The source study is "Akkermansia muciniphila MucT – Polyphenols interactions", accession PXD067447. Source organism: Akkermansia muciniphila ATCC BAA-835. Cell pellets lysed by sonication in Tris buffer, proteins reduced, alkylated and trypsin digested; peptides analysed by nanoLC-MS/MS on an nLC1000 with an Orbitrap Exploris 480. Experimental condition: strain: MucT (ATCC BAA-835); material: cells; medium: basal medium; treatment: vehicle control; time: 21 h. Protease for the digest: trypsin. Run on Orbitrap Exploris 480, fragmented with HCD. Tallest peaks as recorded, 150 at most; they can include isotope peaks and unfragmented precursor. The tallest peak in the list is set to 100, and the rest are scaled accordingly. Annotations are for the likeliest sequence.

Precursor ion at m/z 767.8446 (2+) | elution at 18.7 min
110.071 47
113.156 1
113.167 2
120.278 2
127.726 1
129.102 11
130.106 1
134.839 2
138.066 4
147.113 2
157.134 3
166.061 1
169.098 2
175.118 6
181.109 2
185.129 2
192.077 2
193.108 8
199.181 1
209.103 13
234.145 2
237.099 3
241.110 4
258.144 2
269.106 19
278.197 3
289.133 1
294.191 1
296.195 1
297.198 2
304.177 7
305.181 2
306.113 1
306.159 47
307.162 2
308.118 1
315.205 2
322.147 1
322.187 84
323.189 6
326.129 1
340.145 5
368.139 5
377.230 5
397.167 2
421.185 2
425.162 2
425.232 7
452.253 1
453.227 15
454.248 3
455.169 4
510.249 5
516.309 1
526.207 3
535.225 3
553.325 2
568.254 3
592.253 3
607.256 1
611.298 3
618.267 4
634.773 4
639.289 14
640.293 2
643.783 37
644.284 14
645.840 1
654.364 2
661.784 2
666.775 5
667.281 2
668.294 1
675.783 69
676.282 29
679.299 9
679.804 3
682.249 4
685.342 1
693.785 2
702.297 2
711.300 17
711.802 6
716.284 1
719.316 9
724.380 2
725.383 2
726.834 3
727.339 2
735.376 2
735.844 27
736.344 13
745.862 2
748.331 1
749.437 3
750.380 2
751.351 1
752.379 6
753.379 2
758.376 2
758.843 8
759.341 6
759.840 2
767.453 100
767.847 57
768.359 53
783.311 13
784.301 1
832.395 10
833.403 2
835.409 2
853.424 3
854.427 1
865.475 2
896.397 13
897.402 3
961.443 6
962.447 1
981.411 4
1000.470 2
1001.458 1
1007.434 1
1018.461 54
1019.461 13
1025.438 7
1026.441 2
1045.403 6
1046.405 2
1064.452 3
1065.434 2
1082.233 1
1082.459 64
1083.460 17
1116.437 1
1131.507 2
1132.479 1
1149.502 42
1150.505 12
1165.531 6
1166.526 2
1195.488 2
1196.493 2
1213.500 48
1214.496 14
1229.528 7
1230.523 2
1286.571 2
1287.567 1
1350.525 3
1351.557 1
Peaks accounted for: 175.12 [y1]; 306.16 [y2]; 421.19 [y3]; 535.23 [y4]; 783.31 [y6]; 896.40 [y7]; 1025.44 [y8]; 1082.46 [y9]; 1213.50 [y10]; 607.26 [y10 2+]; 675.78 [y11 2+]; 711.30 [y12 2+]; 185.13 [b2]; 322.19 [b3]; 453.23 [b4]; 510.25 [b5]; 639.29 [b6]; 752.38 [b7]; 853.42 [b8]; 1229.53 [b11]; 289.13 [y2-NH3]; 618.27 [y5-CH4SO]; 719.32 [y6-CH4SO]; 832.40 [y7-CH4SO]; 961.44 [y8-CH4SO]; 1007.43 [y8-H2O]; 1018.46 [y9-CH4SO]; 1064.45 [y9-H2O]; 1065.43 [y9-NH3]; 1149.50 [y10-CH4SO]; 1195.49 [y10-H2O]; 643.78 [y11-CH4SO 2+]; 666.78 [y11-H2O 2+]; 679.30 [y12-CH4SO 2+]; 702.30 [y12-H2O 2+]; 304.18 [b3-H2O]; 835.41 [b8-H2O]; 1165.53 [b11-CH4SO]; 157.13 [a2]; 294.19 [a3]; 425.23 [a4]; 611.30 [a6]; 724.38 [a7]; 735.84 [prec-CH4SO 2+]; 758.84 [prec-H2O 2+]; 767.85 [prec 2+]; 181.11 [internal AH-CO]; 209.10 [internal AH]; 241.11 [internal HM-CO]; 269.11 [internal HM]; 326.13 [internal HMG]; 340.15 [internal AHM]; 397.17 [internal AHMG]; 455.17 [internal HMGE]; 110.07 [immonium H]; 305.18 [b3-H2O 13C]; 307.16 [y2 13C]; 323.19 [b3 13C]; 640.29 [b6 13C]; 644.28 [y11-CH4SO 2+ 13C]; 667.28 [y11-H2O 2+ 13C]; 676.28 [y11 2+ 13C]; 679.80 [y12-CH4SO 2+ 13C]; 711.80 [y12 2+ 13C]; 736.34 [prec-CH4SO 2+ 13C]; 753.38 [b7 13C]; 759.34 [prec-H2O 2+ 13C]; 759.84 [prec-H2O 2+ 13C2]; 833.40 [y7-CH4SO 13C]; 854.43 [b8 13C]; 897.40 [y7 13C]; 962.45 [y8-CH4SO 13C]; 1019.46 [y9-CH4SO 13C]; 1026.44 [y8 13C]; 1083.46 [y9 13C]; 1150.51 [y10-CH4SO 13C]; 1166.53 [b11-CH4SO 13C]; 1196.49 [y10-H2O 13C]; 1214.50 [y10 13C]; 1230.52 [b11 13C]
Proposed peptide: IAHMGELTM[+15.9949]NDMR (confident)
Modified residues: oxidation on M9; Elemental formula: C61H103N19O21S3; Backbone bonds with an ion: 12 of 12; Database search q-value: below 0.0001; From protein: Alanine--glyoxylate transaminase (Amuc_0703, B2UQ05); Protein positions: 332-344; Protein's organism: Akkermansia muciniphila; Order not shown by the fragments: none